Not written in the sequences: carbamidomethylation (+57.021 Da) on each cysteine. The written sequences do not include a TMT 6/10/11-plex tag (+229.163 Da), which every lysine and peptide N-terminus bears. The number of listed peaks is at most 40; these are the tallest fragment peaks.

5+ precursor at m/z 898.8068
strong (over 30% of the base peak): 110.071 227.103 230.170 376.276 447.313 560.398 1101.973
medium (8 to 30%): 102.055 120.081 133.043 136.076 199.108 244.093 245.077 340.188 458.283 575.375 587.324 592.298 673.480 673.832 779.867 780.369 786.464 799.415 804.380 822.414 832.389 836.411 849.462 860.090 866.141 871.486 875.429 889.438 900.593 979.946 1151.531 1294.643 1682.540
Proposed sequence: IDEPDTPYHNM[Oxidation]IGDDEDVCSDSEGNEVMT[Phospho]PEILAK
Certainty: 65%
Next best: IDEPDTPYHNM[Oxidation]IGDDEDVCSDS[Phospho]EGNEVMTPEILAK - 10%; IDEPDTPYHNM[Oxidation]IGDDEDVCS[Phospho]DSEGNEVMTPEILAK - 10%
The peaks do not settle the modification site.
From protein: Protein phosphatase inhibitor 2 (Ppp1r2, P50411)
Location: 68-102
Taxon: Rattus norvegicus
Peak assignments (best match):
m/z 376.28: y1 +K
m/z 447.31: y2 +A
m/z 560.40: y3 +L
m/z 673.48: y4 +I
m/z 458.28: b2 +ID
m/z 587.32: b3 +E
m/z 799.42: b5 +PD
m/z 779.87: b11++
m/z 836.41: b12++ +I
m/z 979.95: b15++ +GDD
m/z 1101.97: b17++ +ED
m/z 199.11: internal TP
m/z 227.10: internal EP
m/z 244.09: internal NE
m/z 245.08: internal DE
m/z 340.19: internal PEI
m/z 102.06: imm. E
m/z 110.07: imm. H
m/z 133.04: imm. C(cam)
m/z 136.08: imm. Y
m/z 230.17: tag ion
m/z 780.37: b11++ 13C

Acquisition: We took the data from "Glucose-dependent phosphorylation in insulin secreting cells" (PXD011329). Source organism: Rattus norvegicus. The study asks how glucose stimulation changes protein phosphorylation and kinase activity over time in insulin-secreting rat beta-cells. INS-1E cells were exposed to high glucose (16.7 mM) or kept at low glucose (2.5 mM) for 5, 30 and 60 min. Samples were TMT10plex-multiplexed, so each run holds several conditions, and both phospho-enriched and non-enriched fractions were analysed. Conditions of this sample: strain: INS-1E; material: cell lysate; medium: Krebs-Ringer bicarbonate HEPES buffer; extract: TiO2 phosphopeptide-enriched; multiplexed conditions: high glucose 16.7 mM and low glucose 2.5 mM at 5, 30 and 60 min. Protein digestion was performed with trypsin. Measurements were performed with LTQ Orbitrap Elite as the instrument.